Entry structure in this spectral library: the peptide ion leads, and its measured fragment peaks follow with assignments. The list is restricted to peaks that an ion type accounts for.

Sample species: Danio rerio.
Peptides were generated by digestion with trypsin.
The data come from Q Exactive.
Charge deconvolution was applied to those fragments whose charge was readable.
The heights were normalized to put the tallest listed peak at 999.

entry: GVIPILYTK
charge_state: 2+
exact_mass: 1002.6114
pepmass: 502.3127
ms2:
- peak_mz: 129.102
  intensity: 300
  label: "a2"
- peak_mz: 130.086
  intensity: 43
  label: "y1-NH3"
- peak_mz: 136.075
  intensity: 45
  label: "imm. Y"
- peak_mz: 147.113
  intensity: 92
  label: "y1"
- peak_mz: 157.097
  intensity: 174
  label: "b2"
- peak_mz: 183.149
  intensity: 210
  label: "int IP-CO"
- peak_mz: 185.164
  intensity: 74
  label: "int VI-CO"
- peak_mz: 211.144
  intensity: 204
  label: "int IP"
- peak_mz: 213.159
  intensity: 38
  label: "int VI"
- peak_mz: 227.174
  intensity: 11
  label: "int IL"
- peak_mz: 230.150
  intensity: 25
  label: "y2-H2O"
- peak_mz: 248.160
  intensity: 96
  label: "y2"
- peak_mz: 249.160
  intensity: 25
  label: "int LY-CO"
- peak_mz: 265.118
  intensity: 12
  label: "int YT"
- peak_mz: 270.181
  intensity: 44
  label: "b3"
- peak_mz: 277.155
  intensity: 24
  label: "int LY"
- peak_mz: 324.228
  intensity: 198
  label: "int IPI"
- peak_mz: 393.212
  intensity: 11
  label: "y3-H2O"
- peak_mz: 411.223
  intensity: 150
  label: "y3"
- peak_mz: 487.289
  intensity: 73
  label: "int PILY"
- peak_mz: 524.307
  intensity: 219
  label: "y4"
- peak_mz: 588.337
  intensity: 28
  label: "int PILYT"
- peak_mz: 637.389
  intensity: 82
  label: "y5"
- peak_mz: 716.427
  intensity: 21
  label: "y6-H2O"
- peak_mz: 734.443
  intensity: 999
  label: "y6"
- peak_mz: 847.524
  intensity: 65
  label: "y7"
Match probability: 99%